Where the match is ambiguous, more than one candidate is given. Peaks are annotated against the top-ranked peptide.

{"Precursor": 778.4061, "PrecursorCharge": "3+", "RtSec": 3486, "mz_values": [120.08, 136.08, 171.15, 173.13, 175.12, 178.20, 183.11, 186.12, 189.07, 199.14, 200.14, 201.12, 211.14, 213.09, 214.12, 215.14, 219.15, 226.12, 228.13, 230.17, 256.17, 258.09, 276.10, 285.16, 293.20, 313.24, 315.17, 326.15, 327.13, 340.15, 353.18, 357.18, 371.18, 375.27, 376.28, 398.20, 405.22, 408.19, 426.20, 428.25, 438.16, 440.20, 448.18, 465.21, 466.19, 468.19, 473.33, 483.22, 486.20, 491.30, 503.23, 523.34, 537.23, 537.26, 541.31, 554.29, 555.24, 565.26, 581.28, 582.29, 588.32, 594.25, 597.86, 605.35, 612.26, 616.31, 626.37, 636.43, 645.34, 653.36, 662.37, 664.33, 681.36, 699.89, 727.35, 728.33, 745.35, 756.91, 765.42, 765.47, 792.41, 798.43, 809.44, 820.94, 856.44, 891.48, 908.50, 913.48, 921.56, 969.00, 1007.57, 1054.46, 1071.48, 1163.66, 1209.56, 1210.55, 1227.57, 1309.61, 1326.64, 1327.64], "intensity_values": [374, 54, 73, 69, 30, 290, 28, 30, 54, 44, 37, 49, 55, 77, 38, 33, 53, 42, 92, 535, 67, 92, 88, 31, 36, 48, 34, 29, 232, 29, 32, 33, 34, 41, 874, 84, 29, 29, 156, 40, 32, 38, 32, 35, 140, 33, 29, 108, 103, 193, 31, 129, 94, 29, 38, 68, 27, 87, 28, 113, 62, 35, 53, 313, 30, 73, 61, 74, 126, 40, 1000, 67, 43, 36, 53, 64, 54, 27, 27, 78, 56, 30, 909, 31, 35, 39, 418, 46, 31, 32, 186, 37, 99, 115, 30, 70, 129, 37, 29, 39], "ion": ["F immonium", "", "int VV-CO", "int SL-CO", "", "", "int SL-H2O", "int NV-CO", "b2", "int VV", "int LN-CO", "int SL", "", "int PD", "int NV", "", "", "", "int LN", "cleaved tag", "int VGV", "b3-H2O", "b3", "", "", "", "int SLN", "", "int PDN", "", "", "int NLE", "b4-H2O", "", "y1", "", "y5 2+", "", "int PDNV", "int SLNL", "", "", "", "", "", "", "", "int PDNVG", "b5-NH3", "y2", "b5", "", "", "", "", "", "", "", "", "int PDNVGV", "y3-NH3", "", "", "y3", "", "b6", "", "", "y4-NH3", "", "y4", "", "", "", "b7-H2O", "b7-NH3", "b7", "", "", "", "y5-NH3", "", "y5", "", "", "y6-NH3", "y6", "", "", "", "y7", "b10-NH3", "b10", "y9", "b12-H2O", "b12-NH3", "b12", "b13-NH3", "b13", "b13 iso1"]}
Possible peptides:
1. GMSLNLEPDNVGVVVFGNDK(tmt), probability 99%
Modified residues: a TMT 6/10/11-plex tag on K20; Elemental formula: C99[13C]4H166N25[15N]O33S; Calculated mass: 2332.1936 Da; Precursor error: +1.2 ppm; Backbone bonds with an ion: 15 of 19; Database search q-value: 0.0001; Taxon: Mus musculus; Neutral mass: 2332.196 Da; Order not shown by the fragments: G1-M2, L4-N5, P8-N10

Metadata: The sample originates from Mus musculus. Sample details: run type: fraction series; material: liver; genotype: Hlcs floxed; time: 24 h fasted; tmt mix: eGFP-injected control and iCre-injected Hlcs liver knockout; fraction: 1. Digest: trypsin. The instrument was Orbitrap Fusion Lumos, and the fragmentation method was HCD.